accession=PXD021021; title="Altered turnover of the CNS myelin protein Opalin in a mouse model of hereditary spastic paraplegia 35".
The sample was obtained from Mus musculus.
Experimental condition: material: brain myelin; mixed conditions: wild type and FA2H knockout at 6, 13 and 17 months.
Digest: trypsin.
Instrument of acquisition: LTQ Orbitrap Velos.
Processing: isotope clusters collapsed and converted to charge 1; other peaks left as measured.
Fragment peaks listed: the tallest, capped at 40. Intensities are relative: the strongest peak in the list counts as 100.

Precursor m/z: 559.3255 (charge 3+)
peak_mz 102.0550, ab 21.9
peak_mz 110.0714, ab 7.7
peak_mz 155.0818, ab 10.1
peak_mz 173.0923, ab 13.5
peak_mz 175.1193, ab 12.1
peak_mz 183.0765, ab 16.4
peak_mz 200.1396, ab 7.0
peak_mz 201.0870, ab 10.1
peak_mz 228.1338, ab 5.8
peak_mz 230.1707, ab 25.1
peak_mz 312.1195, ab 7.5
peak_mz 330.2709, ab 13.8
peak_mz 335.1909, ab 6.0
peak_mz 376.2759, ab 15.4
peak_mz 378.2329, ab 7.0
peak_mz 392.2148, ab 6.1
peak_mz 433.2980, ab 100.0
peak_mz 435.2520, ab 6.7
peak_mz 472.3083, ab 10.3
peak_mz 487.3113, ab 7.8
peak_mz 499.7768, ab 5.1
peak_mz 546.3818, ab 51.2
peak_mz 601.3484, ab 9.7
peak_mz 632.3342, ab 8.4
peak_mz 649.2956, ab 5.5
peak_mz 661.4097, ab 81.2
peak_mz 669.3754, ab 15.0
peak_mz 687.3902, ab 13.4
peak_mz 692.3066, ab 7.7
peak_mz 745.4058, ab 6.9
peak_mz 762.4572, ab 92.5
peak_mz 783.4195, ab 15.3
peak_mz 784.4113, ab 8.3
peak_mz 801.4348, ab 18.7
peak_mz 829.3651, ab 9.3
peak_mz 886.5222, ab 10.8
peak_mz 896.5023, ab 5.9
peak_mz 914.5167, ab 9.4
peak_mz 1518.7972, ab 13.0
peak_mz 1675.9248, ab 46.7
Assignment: EAEK(+229.16)NLTDLGK(+229.16)
Match confidence: 0.99
Other candidates: -
Chemical formula: C67[13C]8H128N16[15N]2O24 | Theoretical neutral mass: 1674.9558 Da | Precursor mass error: -0.7 ppm | Explained intensity: 79% | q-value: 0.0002 | Source protein: Synaptosomal-associated protein 25 (Snap25, P60879) | Location: 73-83
Peak assignments: a1 = 102.0550, a2 = 173.0923, b2-18 = 183.0765, int(NL-28) = 200.1396, b2 = 201.0870, int(NL) = 228.1338, cleaved tag = 230.1707, b3-18 = 312.1195, b4-18^2 = 335.1909, y1 = 376.2759, b5-18^2 = 392.2148, y2 = 433.2980, int(K(+229.16)N) = 472.3083, int(EK(+229.16)) = 487.3113, b7-17^2 = 499.7768, y3 = 546.3818, int(EK(+229.16)N) = 601.3484, y4 = 661.4097, b4-18 = 669.3754, b4 = 687.3902, y5 = 762.4572, b5-18 = 783.4195, b5-17 = 784.4113, b5 = 801.4348, a6 = 886.5222, b6-18 = 896.5023, b6 = 914.5167